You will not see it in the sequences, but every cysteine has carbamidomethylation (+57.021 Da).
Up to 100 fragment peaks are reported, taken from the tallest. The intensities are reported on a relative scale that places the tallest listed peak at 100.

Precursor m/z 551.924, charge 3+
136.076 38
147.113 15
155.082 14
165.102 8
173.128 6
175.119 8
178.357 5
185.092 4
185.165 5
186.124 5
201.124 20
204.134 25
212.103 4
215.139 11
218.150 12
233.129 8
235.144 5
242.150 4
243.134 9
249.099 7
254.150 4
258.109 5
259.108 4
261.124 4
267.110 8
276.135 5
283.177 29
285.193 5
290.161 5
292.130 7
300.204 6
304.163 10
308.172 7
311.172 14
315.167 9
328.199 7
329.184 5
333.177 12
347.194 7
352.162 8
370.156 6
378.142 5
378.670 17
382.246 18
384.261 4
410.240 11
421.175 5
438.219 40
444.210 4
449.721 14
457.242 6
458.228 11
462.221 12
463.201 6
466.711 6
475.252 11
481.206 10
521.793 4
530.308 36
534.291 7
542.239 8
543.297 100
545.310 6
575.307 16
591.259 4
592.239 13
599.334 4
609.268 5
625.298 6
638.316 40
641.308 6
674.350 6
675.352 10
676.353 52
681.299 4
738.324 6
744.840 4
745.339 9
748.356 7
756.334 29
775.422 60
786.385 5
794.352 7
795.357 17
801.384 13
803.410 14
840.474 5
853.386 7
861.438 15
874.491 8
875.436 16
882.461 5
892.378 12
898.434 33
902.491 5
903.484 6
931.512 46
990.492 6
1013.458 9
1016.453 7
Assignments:
m/z 147.113: y(1)
m/z 218.150: y(2)
m/z 347.194: y(3)
m/z 475.252: y(4)
m/z 638.316: y(5)
m/z 801.384: y(6)
m/z 898.434: y(7)
m/z 449.721: y(7)++
m/z 1013.458: y(8)
m/z 625.298: y(10)++
m/z 276.135: b(2)
m/z 542.239: b(4)
m/z 641.308: b(5)
m/z 756.334: b(6)
m/z 378.670: b(6)++
m/z 853.386: b(7)
m/z 1016.453: b(8)
m/z 201.124: y(2)-NH3
m/z 329.184: y(3)-H2O
m/z 457.242: y(4)-H2O
m/z 458.228: y(4)-NH3
m/z 681.299: y(11)-NH3++
m/z 744.840: y(12)-H2O++
m/z 745.339: y(12)-NH3++
m/z 259.108: b(2)-NH3
m/z 738.324: b(6)-H2O
m/z 370.156: b(6)-NH3++
m/z 352.162: HVD internal
m/z 421.175: YQE internal
m/z 481.206: EHVD internal
m/z 136.076: imm Y
First choice: FQEHVDPYYQEAK (high)
Elemental formula: C76H104N18O24; Calculated mass: 1652.7471 Da; Matched intensity: 30%; Bonds covered: 11 of 12; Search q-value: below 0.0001; Residues whose order the peaks leave open: F1-Q2

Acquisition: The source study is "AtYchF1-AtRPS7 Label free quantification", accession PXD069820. The biological source of the sample is Arabidopsis thaliana. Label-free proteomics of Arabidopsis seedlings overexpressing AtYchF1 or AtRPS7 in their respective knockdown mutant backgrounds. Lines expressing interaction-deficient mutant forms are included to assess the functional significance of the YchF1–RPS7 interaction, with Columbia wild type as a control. Experimental condition: material: whole seedlings; time: 11 days old. Cleaved with trypsin. Measured on Orbitrap Fusion Lumos (HCD).